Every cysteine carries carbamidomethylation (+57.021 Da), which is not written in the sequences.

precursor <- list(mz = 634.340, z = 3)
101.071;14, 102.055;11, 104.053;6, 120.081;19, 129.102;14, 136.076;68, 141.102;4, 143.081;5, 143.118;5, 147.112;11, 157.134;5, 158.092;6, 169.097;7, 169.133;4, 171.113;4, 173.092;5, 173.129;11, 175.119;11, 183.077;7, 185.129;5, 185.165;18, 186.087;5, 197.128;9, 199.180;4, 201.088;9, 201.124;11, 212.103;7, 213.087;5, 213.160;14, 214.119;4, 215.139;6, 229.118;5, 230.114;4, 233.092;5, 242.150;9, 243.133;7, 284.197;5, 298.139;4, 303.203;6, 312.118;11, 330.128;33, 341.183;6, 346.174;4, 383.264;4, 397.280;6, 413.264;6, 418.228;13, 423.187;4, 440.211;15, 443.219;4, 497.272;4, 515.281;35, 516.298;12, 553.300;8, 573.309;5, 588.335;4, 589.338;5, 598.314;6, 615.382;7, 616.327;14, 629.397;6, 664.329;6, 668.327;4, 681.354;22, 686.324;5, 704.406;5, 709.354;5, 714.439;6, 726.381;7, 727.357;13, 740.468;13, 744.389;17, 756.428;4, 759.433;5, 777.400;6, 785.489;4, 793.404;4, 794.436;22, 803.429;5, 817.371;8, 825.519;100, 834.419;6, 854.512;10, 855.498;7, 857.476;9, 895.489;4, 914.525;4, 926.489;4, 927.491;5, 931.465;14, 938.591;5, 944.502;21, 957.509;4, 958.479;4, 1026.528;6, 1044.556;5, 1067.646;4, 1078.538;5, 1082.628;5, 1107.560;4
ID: NPDIIQLYSLQTPN[+0.9840]GVK, high, 99%
Modifications: deamidation on N14
Theoretical neutral mass: 1899.9942 Da
Backbone bonds with an ion: 13 of 16
Neutral mass: 1899.998 Da
Residues the ladder does not order: N1-P2, D3-I4, G15-V16
Assignments: 101.071 imm. Q | 129.102 y1-H2O | 136.076 imm. Y | 147.112 y1 | 212.103 b2 | 303.203 y3 | 418.228 y4 | 423.187 b4-NH3 | 440.211 b4 | 515.281 y5 | 553.300 b5 | 598.314 y6-H2O | 616.327 y6 | 664.329 b6-NH3 | 681.354 b6 | 726.381 y7-H2O | 727.357 y7-NH3 | 744.389 y7 | 777.400 b7-NH3 | 794.436 b7 | 857.476 y8 | 926.489 y9-H2O | 927.491 y9-NH3 | 944.502 y9 | 957.509 b8 | 1026.528 b9-H2O | 1107.560 y10

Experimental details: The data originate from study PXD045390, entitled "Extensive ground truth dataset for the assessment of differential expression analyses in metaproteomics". The enzyme used for digestion was trypsin. Acquisition details: instrument Orbitrap Exploris 480, fragmentation HCD.